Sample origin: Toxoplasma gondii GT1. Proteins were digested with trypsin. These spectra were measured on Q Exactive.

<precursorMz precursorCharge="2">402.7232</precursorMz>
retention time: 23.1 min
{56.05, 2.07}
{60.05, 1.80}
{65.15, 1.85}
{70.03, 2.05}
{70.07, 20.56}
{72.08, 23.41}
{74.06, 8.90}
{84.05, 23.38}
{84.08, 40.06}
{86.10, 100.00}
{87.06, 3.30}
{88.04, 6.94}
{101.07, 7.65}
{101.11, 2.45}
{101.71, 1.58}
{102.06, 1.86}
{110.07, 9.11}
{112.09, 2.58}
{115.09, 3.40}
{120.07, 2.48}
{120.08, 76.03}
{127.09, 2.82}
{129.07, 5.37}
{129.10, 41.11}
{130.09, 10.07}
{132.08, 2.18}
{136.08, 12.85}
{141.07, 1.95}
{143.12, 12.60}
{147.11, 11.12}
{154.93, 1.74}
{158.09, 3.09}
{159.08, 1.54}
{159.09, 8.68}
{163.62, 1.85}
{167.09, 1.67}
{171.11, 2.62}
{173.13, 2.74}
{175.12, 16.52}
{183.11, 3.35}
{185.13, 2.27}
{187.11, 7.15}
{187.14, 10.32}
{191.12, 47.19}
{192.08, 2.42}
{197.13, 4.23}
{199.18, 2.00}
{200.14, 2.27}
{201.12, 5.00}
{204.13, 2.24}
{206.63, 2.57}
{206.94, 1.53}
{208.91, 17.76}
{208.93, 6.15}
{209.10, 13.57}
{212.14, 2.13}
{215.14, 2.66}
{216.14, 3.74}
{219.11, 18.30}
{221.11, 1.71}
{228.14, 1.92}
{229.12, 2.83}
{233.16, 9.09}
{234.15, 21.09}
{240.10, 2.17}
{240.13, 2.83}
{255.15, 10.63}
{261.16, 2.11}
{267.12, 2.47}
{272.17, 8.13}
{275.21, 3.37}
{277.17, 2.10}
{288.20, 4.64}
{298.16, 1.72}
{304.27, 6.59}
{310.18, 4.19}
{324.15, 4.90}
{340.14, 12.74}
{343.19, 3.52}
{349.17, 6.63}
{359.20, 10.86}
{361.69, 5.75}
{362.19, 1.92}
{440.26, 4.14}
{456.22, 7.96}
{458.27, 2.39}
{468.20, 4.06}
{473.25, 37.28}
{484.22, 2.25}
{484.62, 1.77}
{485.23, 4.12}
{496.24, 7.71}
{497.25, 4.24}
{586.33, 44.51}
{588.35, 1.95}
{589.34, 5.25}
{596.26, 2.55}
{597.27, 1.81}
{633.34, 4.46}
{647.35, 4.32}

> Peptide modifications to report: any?
No modification to report.

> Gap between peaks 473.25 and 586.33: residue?
That is a gap of 113.08, so it matches leucine or isoleucine (L/I) (residue mass 113.08).

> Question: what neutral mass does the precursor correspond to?
803.432 Da; that is (m/z − 1.00728) times 2.

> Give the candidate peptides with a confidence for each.
AFLNSPR
Posterior probability: 0.98

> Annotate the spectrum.
175.12 is y1, 272.17 is y2, 359.20 is y3, 473.25 is y4, 586.33 is y5, 219.11 is b2, 158.09 is y1-NH3, 255.15 is y2-NH3, 456.22 is y4-NH3, 191.12 is a2, 200.14 is LN-CO internal, 228.14 is LN internal, 233.16 is FL-CO internal, 261.16 is FL internal, 60.05 is imm(S), 70.07 is imm(P), 86.10 is imm(L/I), 87.06 is imm(N), 112.09 is imm(R-NH3), 120.08 is imm(F)